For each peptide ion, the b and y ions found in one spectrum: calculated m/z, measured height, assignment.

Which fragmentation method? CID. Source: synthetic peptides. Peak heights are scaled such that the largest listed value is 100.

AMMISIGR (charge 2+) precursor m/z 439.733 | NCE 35
```text
175.119 | 25 y1
203.085 | 31 b2
232.140 | 38 y2
273.174 | 1 y5++
334.125 | 40 b3
338.694 | 21 y6++
345.224 | 39 y3
404.214 | 8 y7++
432.257 | 70 y4
447.209 | 11 b4
534.241 | 26 b5
545.341 | 40 y5
647.326 | 27 b6
676.381 | 100 y6
704.347 | 2 b7
807.422 | 1 y7
```

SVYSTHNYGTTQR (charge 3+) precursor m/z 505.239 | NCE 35
```text
175.119 | 1 y1
187.108 | 7 b2
202.616 | 1 y3++
253.140 | 1 y4++
281.651 | 1 y5++
303.178 | 1 y2
338.158 | 1 b6++
350.171 | 1 b3
363.182 | 1 y6++
395.180 | 1 b7++
404.225 | 1 y3
420.204 | 1 y7++
437.203 | 3 b4
476.712 | 2 b8++
488.733 | 1 y8++
538.251 | 1 b5
539.257 | 2 y9++
555.746 | 1 b10++
562.294 | 2 y5
582.773 | 6 y10++
606.270 | 1 b11++
664.305 | 100 y11++
670.299 | 1 b12++
675.310 | 1 b6
713.839 | 1 y12++
725.358 | 1 y6
789.353 | 1 b7
839.401 | 1 y7
952.416 | 1 b8
976.460 | 1 y8
1009.437 | 1 b9
1110.485 | 1 b10
```

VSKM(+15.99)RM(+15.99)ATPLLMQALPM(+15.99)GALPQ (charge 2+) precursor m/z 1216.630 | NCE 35
```text
357.213 | 1 y3
462.238 | 1 b4
485.272 | 1 y5
618.339 | 1 b5
630.844 | 1 b11++
632.307 | 1 y6
696.364 | 1 b12++
729.360 | 33 y7
760.393 | 1 b13++
765.375 | 3 b6
795.912 | 1 b14++
836.412 | 4 b7
842.444 | 5 y8
852.454 | 2 b15++
900.980 | 1 b16++
913.481 | 2 y9
937.459 | 10 b8
974.498 | 7 b17++
1003.009 | 4 b18++
1034.512 | 3 b9
1038.527 | 14 b19++
1041.540 | 6 y10
1059.533 | 4 y19++
1095.069 | 100 b20++
1123.580 | 4 y20++
1143.596 | 22 b21++
1147.596 | 6 b10
1167.096 | 6 y21++
1172.580 | 7 y11
1260.680 | 6 b11
1285.664 | 2 y12
1391.721 | 11 b12
1398.748 | 1 y13
1495.801 | 8 y14
1519.779 | 6 b13
1590.816 | 6 b14
1596.849 | 1 y15
1667.886 | 9 y16
1703.901 | 44 b15
1800.953 | 1 b16
1814.921 | 1 y17
1947.989 | 1 b17
1971.022 | 1 y18
```

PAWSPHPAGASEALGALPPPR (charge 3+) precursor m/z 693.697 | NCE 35
```text
233.642 | 1 y4++
272.172 | 1 y2
290.184 | 1 y5++
354.214 | 1 y7++
355.176 | 1 b3
369.224 | 1 y3
387.190 | 1 b7++
422.709 | 1 b8++
442.208 | 1 b4
446.274 | 1 y9++
451.219 | 1 b9++
466.277 | 63 y4
486.738 | 1 b10++
530.254 | 1 b11++
539.261 | 1 b5
554.311 | 1 y11++
579.361 | 8 y5
594.775 | 2 b12++
618.341 | 1 y13++
630.294 | 4 b13++
650.398 | 4 y6
676.320 | 5 b6
686.836 | 3 b14++
702.386 | 1 y15++
707.420 | 10 y7
715.347 | 6 b15++
750.865 | 30 b16++
773.373 | 1 b7
807.407 | 100 b17++
819.442 | 1 y17++
820.504 | 2 y8
844.410 | 1 b8
855.934 | 3 b18++
862.958 | 1 y18++
891.541 | 1 y9
904.460 | 1 b19++
952.986 | 1 b20++
955.997 | 1 y19++
972.469 | 1 b10
991.516 | 1 y20++
1020.584 | 1 y10
1059.501 | 1 b11
1107.616 | 1 y11
1188.543 | 1 b12
1235.674 | 1 y13
1259.580 | 1 b13
1372.664 | 1 b14
1429.686 | 1 b15
1500.723 | 1 b16
1613.807 | 1 b17
1710.860 | 1 b18
```

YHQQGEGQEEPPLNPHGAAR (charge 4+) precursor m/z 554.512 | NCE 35
```text
159.100 | 1 y3++
175.119 | 1 y1
203.447 | 1 y6+++
215.098 | 1 b3++
241.461 | 1 y7+++
246.156 | 1 y2
256.140 | 1 y5++
279.156 | 1 y8+++
301.130 | 2 b2
304.667 | 2 y6++
311.507 | 2 y9+++
317.193 | 1 y3
343.858 | 32 y10+++
361.688 | 2 y7++
372.159 | 2 b6++
374.215 | 1 y4
386.872 | 1 y11+++
400.670 | 1 b7++
418.230 | 1 y8++
429.188 | 2 b3
429.886 | 4 y12+++
464.699 | 9 b8++
466.757 | 14 y9++
472.572 | 4 y13+++
491.580 | 7 y14+++
511.274 | 2 y5
515.283 | 100 y10++
529.220 | 26 b9++
534.594 | 1 y15+++
557.247 | 1 b4
579.804 | 22 y11++
593.742 | 67 b10++
596.287 | 1 y17+++
608.326 | 2 y6
614.268 | 1 b5
614.612 | 1 b16+++
633.619 | 2 b17+++
638.973 | 2 y18+++
642.268 | 3 b11++
644.326 | 28 y12++
657.298 | 1 b18+++
684.660 | 1 y19+++
690.794 | 1 b12++
708.355 | 1 y13++
722.369 | 1 y7
736.866 | 2 y14++
743.311 | 10 b6
747.336 | 1 b13++
800.332 | 2 b7
801.387 | 1 y15++
835.453 | 1 y8
852.884 | 1 b15++
921.414 | 1 b16++
928.391 | 5 b8
932.506 | 1 y9
949.924 | 1 b17++
985.443 | 1 b18++
1026.486 | 1 y19++
1029.559 | 1 y10
1057.433 | 2 b9
1186.476 | 3 b10
```